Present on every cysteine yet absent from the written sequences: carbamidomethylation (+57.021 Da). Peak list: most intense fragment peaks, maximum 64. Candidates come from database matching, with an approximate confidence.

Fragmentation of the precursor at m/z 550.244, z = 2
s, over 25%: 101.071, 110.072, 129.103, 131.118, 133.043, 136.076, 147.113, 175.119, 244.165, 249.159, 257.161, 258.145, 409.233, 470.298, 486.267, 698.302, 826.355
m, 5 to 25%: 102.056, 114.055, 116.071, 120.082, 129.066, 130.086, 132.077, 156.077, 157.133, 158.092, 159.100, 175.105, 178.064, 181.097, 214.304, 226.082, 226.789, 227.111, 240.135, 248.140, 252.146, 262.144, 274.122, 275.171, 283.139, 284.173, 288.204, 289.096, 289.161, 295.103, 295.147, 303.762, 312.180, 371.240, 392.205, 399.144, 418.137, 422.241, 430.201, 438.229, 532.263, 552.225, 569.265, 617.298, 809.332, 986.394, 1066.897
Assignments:
y1 +R: 175.119
y2 +H: 312.180
y3 +P: 409.233
y4 +C: 569.265
y5 +E: 698.302
y6 +Q: 826.355
y7 +C: 986.394
b2 +IC: 274.122
y1-NH3: 158.092
y2-NH3: 295.147
y3-NH3: 392.205
y4-NH3: 552.225
y6-NH3: 809.332
int. CQE: 418.137
Imm-Q: 101.071
Imm-E: 102.056
Imm-H: 110.072
Imm-C(cam): 133.043
Top hit: ICQECPHR (99%)
PTMs: only the fixed ones; Chemical formula: C43H70N16O14S2; Explained intensity: 31%; Bond coverage: 7 of 7; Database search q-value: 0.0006; Neutral mass: 1098.473 Da

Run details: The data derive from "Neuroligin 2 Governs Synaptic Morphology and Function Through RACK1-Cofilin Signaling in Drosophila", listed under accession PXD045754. Material from Drosophila melanogaster was analysed. Enzymatic digestion was performed using trypsin. Data were collected with HCD fragmentation on Q Exactive.